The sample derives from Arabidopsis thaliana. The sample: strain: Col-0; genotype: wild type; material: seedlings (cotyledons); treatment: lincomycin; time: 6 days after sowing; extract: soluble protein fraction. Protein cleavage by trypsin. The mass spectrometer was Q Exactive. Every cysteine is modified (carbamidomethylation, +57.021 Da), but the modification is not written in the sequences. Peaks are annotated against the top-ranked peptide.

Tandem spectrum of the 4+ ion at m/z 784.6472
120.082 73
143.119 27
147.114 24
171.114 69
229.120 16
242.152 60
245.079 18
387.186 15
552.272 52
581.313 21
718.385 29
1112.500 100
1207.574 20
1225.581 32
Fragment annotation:
- y1, 147.11
- y4, 552.27
- y9, 1112.50
- y10, 1225.58
- b2, 171.11
- b3, 242.15
- y3-H2O, 387.19
- y10-H2O, 1207.57
- b8-H2O, 581.31
- a2, 143.12
- internal ID, 229.12
- internal DE, 245.08
- Imm-F, 120.08
Leading candidate: VAAAAGGTVQTSVNNIIDEVLGTCEIFEEK (0.60)
Precursor neutral mass: 3134.560 Da